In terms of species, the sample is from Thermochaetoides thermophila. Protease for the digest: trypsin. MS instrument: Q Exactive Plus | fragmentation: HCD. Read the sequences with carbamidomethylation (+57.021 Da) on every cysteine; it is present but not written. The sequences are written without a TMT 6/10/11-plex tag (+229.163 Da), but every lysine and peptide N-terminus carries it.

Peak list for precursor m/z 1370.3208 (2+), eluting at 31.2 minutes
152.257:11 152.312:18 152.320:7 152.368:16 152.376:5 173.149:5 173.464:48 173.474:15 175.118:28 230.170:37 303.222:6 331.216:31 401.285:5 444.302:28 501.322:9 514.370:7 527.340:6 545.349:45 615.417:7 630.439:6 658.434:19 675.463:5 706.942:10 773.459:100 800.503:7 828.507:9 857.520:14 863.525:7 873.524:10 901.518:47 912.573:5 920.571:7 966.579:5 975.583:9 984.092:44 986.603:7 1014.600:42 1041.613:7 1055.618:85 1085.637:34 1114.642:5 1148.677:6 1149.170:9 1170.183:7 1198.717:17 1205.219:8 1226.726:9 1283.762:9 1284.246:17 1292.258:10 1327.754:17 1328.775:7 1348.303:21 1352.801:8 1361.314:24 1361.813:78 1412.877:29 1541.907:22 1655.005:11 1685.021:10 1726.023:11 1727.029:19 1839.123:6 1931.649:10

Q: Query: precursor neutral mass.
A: 2738.627 Da, where the mass equals 2 times (m/z − 1.00728).

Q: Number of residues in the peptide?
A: Number of residues: 21.

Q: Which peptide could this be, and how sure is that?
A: TLTLDQLALEKPTGANTLLLR (99%)

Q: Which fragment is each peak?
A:
- 175.118: y1
- 230.170: cleaved tag
- 303.222: a1
- 331.216: b1
- 401.285: y3
- 444.302: b2
- 514.370: y4
- 527.340: b3-H2O
- 545.349: b3
- 615.417: y5
- 630.439: a4
- 658.434: b4
- 706.942: y11++
- 773.459: b5
- 800.503: y7
- 857.520: y8
- 863.525: y14++
- 873.524: a6
- 901.518: b6
- 975.583: y16-NH3++
- 984.092: y16++
- 986.603: a7
- 1014.600: b7
- 1041.613: y17++
- 1055.618: y10
- 1085.637: b8
- 1148.677: y19++
- 1149.170: y19++ isotope
- 1170.183: b18++
- 1198.717: b9
- 1205.219: y20++
- 1226.726: b19++
- 1327.754: b10
- 1361.314: parent-H2O++
- 1361.813: parent-NH3++
- 1412.877: y11
- 1541.907: y12
- 1655.005: y13
- 1685.021: b11
- 1726.023: y14
- 1727.029: y14 isotope
- 1839.123: y15

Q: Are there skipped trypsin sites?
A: No, none.

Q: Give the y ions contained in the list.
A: y1, y3, y4, y5, y7, y8, y10, y11, y12, y13, y14, y15, y16, y17, y19 and y20.

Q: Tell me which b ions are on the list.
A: b1, b2, b3, b4, b5, b6, b7, b8, b9, b10, b11, b18 and b19.